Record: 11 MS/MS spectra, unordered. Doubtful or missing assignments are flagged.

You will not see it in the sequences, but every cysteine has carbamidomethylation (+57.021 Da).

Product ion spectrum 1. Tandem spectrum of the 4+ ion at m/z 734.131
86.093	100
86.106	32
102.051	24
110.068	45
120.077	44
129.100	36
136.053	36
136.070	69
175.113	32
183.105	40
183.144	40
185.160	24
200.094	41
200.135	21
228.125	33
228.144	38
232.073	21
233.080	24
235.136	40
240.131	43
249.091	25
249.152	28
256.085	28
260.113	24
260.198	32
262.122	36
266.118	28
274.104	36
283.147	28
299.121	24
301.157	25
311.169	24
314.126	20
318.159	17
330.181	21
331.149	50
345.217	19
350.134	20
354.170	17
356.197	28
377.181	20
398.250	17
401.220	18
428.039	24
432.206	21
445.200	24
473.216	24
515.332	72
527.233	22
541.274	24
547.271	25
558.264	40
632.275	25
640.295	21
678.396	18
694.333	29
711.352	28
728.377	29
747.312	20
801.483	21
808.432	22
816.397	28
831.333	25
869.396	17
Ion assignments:
m/z 260.198: y2
m/z 801.483: y7
m/z 816.397: y14(2+)
m/z 558.264: b5
m/z 728.377: b7
m/z 711.352: b7-NH3
Best match: LNVCAVAAQVYIGSEYEHQSINNIIK [low]

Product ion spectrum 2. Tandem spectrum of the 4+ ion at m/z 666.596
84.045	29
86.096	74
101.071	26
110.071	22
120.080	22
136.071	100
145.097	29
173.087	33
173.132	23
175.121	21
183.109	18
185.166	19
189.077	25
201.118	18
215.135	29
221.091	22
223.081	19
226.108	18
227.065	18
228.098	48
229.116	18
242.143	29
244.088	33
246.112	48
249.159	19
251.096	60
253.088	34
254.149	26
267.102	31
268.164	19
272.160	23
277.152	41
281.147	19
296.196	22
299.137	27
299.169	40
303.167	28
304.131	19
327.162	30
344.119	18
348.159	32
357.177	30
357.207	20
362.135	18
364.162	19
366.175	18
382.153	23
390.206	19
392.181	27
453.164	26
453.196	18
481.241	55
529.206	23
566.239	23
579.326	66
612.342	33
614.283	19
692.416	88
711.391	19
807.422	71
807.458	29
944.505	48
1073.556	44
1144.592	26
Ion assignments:
m/z 175.121: y1
m/z 579.326: y5
m/z 692.416: y6
m/z 807.458: y7
m/z 944.505: y8
m/z 1073.556: y9
m/z 1144.592: y10
m/z 246.112: b3
m/z 228.098: b3-H2O
m/z 327.162: b4-H2O
m/z 612.342: b7-H2O
m/z 84.045: imm E-H2O
m/z 86.096: imm L/I
m/z 101.071: imm Q
m/z 110.071: imm H
Best match: SGTVLTAVLQDYGTLAEHDIYIAGR [high]

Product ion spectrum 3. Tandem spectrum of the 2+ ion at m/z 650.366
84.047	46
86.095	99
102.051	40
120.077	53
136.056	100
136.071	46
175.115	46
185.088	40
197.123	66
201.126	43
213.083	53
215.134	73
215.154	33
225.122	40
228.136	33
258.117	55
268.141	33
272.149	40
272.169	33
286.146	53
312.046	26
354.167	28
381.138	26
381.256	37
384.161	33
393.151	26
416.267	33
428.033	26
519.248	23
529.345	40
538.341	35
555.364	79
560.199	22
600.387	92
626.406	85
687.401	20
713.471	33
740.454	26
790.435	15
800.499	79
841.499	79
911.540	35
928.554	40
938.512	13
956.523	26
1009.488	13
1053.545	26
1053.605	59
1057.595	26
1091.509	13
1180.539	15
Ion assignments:
m/z 416.267: y3
m/z 529.345: y4
m/z 600.387: y5
m/z 713.471: y6
m/z 800.499: y7
m/z 928.554: y8
m/z 1057.595: y9
m/z 286.146: y2-NH3
m/z 911.540: y8-NH3
m/z 225.122: b2-H2O
m/z 354.167: b3-H2O
m/z 86.095: imm L/I
Best match: EIEQSIALIQR [very high]

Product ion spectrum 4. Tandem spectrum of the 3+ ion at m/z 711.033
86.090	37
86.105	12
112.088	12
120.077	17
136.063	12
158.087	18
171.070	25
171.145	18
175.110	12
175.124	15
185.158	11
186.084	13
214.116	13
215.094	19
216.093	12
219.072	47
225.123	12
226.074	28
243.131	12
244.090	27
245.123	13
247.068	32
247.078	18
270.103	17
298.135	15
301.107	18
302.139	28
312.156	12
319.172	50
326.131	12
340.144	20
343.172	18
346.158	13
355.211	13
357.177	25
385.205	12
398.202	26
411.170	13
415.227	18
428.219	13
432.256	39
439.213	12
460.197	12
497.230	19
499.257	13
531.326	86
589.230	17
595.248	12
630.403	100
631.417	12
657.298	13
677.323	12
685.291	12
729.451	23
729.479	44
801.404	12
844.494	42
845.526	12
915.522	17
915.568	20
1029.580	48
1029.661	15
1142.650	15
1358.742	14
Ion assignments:
m/z 319.172: y3
m/z 432.256: y4
m/z 531.326: y5
m/z 630.403: y6
m/z 729.451: y7
m/z 844.494: y8
m/z 915.522: y9
m/z 1029.580: y10
m/z 1142.650: y11
m/z 1358.742: y13
m/z 247.078: b2
m/z 589.230: b5
m/z 245.123: y2-NH3
m/z 415.227: y4-NH3
m/z 685.291: b6-NH3
m/z 357.177: internal-NEL
m/z 112.088: imm R-NH3
Best match: DMVNELASEINADVVVIGSR [very high]

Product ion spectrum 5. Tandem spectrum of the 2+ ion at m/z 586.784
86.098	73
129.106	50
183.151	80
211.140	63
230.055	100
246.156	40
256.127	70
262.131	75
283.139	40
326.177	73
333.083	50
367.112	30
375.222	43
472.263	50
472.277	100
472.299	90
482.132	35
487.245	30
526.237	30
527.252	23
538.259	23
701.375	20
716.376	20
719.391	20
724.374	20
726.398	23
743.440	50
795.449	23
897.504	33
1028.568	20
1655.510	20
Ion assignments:
m/z 375.222: y3
m/z 472.277: y4
m/z 743.440: y7
m/z 897.504: y9
m/z 333.083: b3
m/z 726.398: y7-NH3
m/z 256.127: internal-PSA
m/z 86.098: imm L/I
Best match: CDGPSALPLDK [very high]
Protein: 2-dehydro-3-deoxyphosphooctonate aldolase (kdsA, A6TAN5)
Protein's organism: Klebsiella pneumoniae

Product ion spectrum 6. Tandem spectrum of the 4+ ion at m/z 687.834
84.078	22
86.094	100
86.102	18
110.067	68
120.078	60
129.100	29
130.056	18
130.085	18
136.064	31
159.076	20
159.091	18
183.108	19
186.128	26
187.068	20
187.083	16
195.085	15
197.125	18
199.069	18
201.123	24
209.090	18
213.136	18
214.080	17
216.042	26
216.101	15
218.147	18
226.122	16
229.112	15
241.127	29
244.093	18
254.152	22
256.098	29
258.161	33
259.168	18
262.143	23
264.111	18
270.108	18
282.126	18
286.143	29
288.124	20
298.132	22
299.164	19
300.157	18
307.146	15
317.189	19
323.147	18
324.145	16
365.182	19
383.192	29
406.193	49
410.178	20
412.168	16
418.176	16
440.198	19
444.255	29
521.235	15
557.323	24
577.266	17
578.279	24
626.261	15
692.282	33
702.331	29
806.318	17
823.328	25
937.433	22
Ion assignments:
m/z 262.143: y2
m/z 406.193: y4
m/z 577.266: y6
m/z 692.282: y7
m/z 823.328: y8
m/z 412.168: y8(2+)
m/z 130.085: y1-NH3
m/z 195.085: y4-NH3(2+)
m/z 258.161: a2
m/z 286.143: internal-VEG
m/z 300.157: internal-EGL
m/z 323.147: internal-GHQ
m/z 410.178: internal-SGHQ
m/z 86.094: imm L/I
m/z 120.078: imm F
m/z 159.091: imm W
Best match: WVEGLTFIGESASGHQILMDGNSGDK [low]

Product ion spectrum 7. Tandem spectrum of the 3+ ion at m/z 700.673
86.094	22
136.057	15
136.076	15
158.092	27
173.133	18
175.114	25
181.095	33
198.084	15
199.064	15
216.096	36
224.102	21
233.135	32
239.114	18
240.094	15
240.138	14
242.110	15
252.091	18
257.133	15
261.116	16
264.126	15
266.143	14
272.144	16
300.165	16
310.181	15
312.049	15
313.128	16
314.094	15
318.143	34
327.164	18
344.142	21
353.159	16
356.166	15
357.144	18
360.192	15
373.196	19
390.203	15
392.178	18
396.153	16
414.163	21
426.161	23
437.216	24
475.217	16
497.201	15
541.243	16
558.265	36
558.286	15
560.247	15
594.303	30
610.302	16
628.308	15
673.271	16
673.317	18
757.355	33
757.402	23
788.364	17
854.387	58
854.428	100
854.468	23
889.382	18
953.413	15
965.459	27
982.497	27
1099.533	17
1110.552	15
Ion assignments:
m/z 390.203: y3
m/z 594.303: y5
m/z 757.355: y6
m/z 854.428: y7
m/z 982.497: y8
m/z 1110.552: y9
m/z 158.092: y1-NH3
m/z 965.459: y8-NH3
m/z 240.138: b3-H2O
m/z 327.164: b4-H2O
m/z 86.094: imm L/I
m/z 136.076: imm Y
Best match: GTVSTESGALSQQPYGFNTR [high]

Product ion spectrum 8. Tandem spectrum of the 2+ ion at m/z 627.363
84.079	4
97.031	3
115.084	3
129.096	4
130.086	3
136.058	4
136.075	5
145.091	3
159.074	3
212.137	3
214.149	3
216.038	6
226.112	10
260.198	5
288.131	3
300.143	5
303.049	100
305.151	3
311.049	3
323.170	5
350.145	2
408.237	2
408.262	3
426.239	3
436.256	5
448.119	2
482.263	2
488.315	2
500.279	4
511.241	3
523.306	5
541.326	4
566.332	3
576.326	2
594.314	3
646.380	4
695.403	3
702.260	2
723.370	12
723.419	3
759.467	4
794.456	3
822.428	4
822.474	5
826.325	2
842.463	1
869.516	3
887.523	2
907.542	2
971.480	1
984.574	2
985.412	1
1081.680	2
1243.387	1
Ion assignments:
m/z 260.198: y2
m/z 488.315: y4
m/z 646.380: y6
m/z 759.467: y7
m/z 887.523: y8
m/z 984.574: y9
m/z 541.326: y10(2+)
m/z 130.086: y1-NH3
m/z 869.516: y8-H2O
Best match: TAPPQISAEVLK [high]
Protein: Chaperone protein DnaK (dnaK, A6T4F4)
Protein's organism: Klebsiella pneumoniae

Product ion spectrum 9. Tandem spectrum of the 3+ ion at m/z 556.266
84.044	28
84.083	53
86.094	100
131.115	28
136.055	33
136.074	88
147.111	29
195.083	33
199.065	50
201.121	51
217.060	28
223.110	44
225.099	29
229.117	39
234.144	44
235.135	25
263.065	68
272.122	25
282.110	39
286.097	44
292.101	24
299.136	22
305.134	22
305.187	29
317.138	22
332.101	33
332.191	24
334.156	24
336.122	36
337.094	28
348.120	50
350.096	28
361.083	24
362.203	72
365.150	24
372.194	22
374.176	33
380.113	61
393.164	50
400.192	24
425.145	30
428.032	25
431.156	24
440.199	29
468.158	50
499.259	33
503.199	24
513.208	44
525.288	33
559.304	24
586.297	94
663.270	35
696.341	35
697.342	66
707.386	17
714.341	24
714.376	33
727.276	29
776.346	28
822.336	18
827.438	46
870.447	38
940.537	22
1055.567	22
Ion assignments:
m/z 147.111: y1
m/z 234.144: y2
m/z 305.187: y3
m/z 362.203: y4
m/z 499.259: y5
m/z 586.297: y6
m/z 714.341: y7
m/z 827.438: y8
m/z 940.537: y9
m/z 1055.567: y10
m/z 263.065: b2
m/z 350.096: b3
m/z 696.341: y7-H2O
m/z 776.346: b7-CH4SO
m/z 822.336: b7-H2O
m/z 84.044: imm Q-NH3
m/z 86.094: imm L/I
m/z 136.074: imm Y
Best match: M(ox)DSYVDLLQSHGASK [very high]

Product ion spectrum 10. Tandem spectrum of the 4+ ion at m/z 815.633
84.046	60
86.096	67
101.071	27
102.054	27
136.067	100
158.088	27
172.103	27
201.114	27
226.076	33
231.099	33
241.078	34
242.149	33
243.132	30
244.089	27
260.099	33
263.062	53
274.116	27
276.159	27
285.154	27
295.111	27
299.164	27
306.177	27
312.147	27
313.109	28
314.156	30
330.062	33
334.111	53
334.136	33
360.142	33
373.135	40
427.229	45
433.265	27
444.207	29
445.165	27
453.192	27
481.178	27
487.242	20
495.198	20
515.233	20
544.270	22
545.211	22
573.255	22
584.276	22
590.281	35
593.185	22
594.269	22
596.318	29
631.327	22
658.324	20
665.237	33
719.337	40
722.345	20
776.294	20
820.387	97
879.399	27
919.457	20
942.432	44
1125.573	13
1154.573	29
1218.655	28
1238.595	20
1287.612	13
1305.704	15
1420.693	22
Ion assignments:
m/z 719.337: y6
m/z 820.387: y7
m/z 919.457: y8
m/z 334.111: b3
m/z 481.178: b4
m/z 594.269: b5
m/z 1154.573: b10
m/z 1287.612: y12-H2O
m/z 658.324: b6-CH4SO
m/z 360.142: internal-TEE
m/z 84.046: imm E-H2O
m/z 86.096: imm L/I
m/z 101.071: imm Q
Best match: M(ox)DAFIQYGIVAGVQAMQDSGLEVTEENATR [high]

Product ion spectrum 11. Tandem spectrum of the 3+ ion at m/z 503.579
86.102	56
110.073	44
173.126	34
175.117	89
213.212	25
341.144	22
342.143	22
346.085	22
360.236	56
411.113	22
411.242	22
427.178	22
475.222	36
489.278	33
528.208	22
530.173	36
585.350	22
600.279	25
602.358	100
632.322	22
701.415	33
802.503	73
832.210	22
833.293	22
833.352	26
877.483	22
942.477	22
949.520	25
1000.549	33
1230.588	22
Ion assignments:
m/z 175.117: y1
m/z 360.236: y3
m/z 489.278: y4
m/z 602.358: y5
m/z 949.520: y8
m/z 1000.549: y9-CH4SO
m/z 1230.588: y11-CH4SO
m/z 427.178: b4-H2O
Best match: LTDDDM(ox)TVIEGKR [high]
Protein: CsbD family protein (KPZU09_48270, A0A8D6F1M6)
Protein's organism: Klebsiella pneumoniae

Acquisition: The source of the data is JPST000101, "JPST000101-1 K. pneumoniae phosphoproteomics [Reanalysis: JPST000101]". The biological material was derived from Klebsiella pneumoniae. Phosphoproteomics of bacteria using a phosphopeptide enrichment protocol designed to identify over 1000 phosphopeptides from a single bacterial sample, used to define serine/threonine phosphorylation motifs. Proteolysis: trypsin. The instrument was TripleTOF 5600.